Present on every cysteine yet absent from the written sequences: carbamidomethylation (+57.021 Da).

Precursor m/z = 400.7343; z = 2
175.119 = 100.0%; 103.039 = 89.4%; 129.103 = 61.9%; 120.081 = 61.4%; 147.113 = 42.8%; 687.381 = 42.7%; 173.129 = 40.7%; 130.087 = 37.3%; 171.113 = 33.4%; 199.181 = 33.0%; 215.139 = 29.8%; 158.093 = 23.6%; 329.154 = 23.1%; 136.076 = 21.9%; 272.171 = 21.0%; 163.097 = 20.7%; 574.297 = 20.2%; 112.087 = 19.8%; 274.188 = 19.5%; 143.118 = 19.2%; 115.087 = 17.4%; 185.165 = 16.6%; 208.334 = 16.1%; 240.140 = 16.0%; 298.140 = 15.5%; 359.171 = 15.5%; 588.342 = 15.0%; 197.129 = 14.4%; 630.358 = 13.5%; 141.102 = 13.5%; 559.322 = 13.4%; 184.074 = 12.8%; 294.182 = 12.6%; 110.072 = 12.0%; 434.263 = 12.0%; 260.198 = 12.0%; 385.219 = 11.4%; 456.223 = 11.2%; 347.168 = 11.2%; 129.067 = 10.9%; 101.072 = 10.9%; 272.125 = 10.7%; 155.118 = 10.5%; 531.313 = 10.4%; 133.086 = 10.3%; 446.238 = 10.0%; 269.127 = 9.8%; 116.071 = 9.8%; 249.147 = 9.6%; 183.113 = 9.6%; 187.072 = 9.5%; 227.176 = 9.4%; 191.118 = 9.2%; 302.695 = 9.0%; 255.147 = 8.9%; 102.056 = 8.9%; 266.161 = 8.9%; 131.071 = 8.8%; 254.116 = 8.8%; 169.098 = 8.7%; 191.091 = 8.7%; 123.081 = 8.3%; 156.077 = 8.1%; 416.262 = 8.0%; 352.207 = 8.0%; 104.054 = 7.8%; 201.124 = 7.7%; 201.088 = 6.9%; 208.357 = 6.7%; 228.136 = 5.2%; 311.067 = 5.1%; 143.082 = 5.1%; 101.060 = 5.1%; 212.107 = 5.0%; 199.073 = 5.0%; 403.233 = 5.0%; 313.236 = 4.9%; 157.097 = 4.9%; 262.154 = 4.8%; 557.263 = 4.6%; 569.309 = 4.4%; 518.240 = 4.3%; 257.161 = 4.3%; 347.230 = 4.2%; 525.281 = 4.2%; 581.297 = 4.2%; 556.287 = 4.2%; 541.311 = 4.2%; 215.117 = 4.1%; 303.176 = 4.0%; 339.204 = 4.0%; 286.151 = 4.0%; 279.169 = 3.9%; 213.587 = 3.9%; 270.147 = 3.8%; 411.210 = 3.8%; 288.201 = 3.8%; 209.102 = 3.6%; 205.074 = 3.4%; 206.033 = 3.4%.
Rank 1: LGAGVEVR [99%]
Elemental formula: C34H61N11O11
Error: -1.4 ppm
Explained intensity: 23%
Backbone bonds with an ion: 6 of 7
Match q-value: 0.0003
Protein match: Small ribosomal subunit protein uS2m (mrp4, V5ILE0)
Position in protein: 137-144
Protein's organism: Neurospora crassa
Measured neutral mass: 799.454 Da
Order not shown by the fragments: G4-V5
Interpreted peaks:
ion	m/z
imm. E	102.056
imm. R-NH3	112.087
a(2)	143.118
y(1)-NH3	158.093
b(2)	171.113
y(1)	175.119
internal-AGV	228.136
y(2)-NH3	257.161
y(2)	274.188
y(3)-H2O	385.219
y(3)	403.233
y(5)-H2O	541.311
y(5)	559.322
y(6)	630.358
y(7)	687.381

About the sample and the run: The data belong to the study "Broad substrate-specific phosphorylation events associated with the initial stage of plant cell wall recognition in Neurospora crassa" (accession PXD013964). The sample was sourced from Neurospora crassa. Sample conditions: strain: FGSC 2489; genotype: wild type; medium: Vogel's salts, pre-grown on 2% sucrose; treatment: glucomannodextrins; dose: 2 mM; time: 2 minute; extract: IMAC phosphopeptide enrichment. The protease here was trypsin. Tandem mass spectra were obtained on Q Exactive.